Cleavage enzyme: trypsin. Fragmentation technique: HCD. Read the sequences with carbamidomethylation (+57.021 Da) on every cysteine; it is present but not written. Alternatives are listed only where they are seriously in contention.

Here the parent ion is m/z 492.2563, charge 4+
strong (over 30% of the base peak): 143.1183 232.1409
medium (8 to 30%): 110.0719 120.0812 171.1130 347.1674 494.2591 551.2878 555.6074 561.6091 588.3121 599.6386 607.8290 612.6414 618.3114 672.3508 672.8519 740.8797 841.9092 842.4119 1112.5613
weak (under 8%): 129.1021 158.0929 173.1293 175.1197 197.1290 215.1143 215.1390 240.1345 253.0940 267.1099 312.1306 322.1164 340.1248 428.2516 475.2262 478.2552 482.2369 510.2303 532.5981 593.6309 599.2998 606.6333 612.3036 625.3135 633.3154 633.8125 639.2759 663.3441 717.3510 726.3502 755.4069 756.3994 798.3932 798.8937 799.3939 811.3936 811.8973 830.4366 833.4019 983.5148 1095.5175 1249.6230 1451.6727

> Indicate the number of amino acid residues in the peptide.
Residues: 17.

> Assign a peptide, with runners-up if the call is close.
LGLSDHEIDRLELQN[Deamidated]GR
Confidence: 99%

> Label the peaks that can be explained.
y2 = 232.1409, a2 = 143.1183, y16+++ = 618.3114, y11++ 13C = 672.8519, y11++ = 672.3508, y12+++ = 494.2591, y12++ = 740.8797, y10++ = 607.8290, y14++ 13C = 842.4119, y14++ = 841.9092, b2 = 171.1130, y14+++ = 561.6091, imm(H) = 110.0719, y3 = 347.1674, y15+++ 13C = 599.6386, y9++ = 551.2878, y5 = 588.3121, internal-SDH-H2O = 322.1164, y1 = 175.1197, y6 = 717.3510, y14-NH3++ = 833.4019, y1-NH3 = 158.0929, y11-H2O++ = 663.3441, y15+++ = 599.2998, y13++ 13C2 = 799.3939, y7 = 830.4366, internal-HE = 267.1099, internal-DH = 253.0940, y13+++ = 532.5981, y13++ 13C = 798.8937, internal-SDH = 340.1248, y4 = 475.2262, y2-NH3 = 215.1143, y13++ = 798.3932